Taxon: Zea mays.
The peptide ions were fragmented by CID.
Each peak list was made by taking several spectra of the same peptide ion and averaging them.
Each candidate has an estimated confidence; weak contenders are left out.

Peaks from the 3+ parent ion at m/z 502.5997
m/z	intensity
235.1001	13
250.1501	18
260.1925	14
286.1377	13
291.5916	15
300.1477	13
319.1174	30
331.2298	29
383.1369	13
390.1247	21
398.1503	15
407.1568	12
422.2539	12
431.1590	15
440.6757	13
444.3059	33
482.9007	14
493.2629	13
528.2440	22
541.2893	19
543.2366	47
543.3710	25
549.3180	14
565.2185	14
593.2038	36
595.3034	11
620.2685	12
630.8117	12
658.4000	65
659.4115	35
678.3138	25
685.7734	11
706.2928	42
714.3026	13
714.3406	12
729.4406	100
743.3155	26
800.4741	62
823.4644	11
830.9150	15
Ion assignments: 235.1001 = internal YA, 260.1925 = y(2)+, 286.1377 = internal ADV, 300.1477 = b(3)+, 331.2298 = y(3)+, 444.3059 = y(4)+, 543.2366 = b(5)+, 543.3710 = y(5)+, 595.3034 = y(11)-NH3++, 630.8117 = y(12)-NH3++, 658.4000 = y(6)+, 659.4115 = y(6)+ isotope, 706.2928 = b(6)+, 729.4406 = y(7)+, 800.4741 = y(8)+
Match: IDADQYAADVIALK
Match probability: 0.99
Modified residues: none
Share of listed intensity explained: 55%
Order not shown by the fragments: I1-A3, D4-Q5, L13-K14